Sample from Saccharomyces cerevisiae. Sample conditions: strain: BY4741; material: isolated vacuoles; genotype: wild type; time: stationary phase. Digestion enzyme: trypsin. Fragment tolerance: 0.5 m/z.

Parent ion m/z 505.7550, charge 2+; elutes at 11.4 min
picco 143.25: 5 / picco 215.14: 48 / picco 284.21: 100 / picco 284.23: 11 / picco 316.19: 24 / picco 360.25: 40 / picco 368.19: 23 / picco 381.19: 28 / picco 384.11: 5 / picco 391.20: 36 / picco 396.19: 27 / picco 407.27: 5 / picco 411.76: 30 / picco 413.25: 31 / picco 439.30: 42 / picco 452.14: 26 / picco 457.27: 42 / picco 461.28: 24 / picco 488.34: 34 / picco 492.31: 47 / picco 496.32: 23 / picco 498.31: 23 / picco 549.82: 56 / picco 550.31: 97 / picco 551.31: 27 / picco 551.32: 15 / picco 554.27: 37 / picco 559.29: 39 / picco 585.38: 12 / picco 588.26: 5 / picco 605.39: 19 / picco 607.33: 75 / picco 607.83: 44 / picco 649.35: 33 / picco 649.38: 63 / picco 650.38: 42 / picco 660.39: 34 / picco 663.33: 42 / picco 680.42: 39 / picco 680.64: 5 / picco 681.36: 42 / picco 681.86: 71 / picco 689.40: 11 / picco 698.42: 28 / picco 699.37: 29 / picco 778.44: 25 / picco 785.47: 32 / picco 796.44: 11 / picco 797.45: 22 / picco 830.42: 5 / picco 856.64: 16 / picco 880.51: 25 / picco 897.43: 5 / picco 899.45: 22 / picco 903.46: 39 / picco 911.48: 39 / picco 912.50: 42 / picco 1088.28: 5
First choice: VDFVHEHK
ID confidence: almost certain, 99%
Modified residues: none
Molecular formula: C46H67N13O13
Calculated mass: 1009.4981 Da
Precursor mass error: -2.7 ppm
Explained intensity: 30%
Cleavages seen: 6 of 7
From protein: Repressible alkaline phosphatase (PHO8, P11491)
Organism: Saccharomyces cerevisiae
Peptide ends: one end was not made by the enzyme
Assigned peaks:
b2 215.14
y2 284.21
y5-H2O²⁺ 316.19
y3-NH3 396.19
y3 413.25
b4 461.28
y4 550.31
y4 iso1 551.31
y5 649.38
a6 699.37
y6-H2O 778.44
y6 796.44
y7 911.48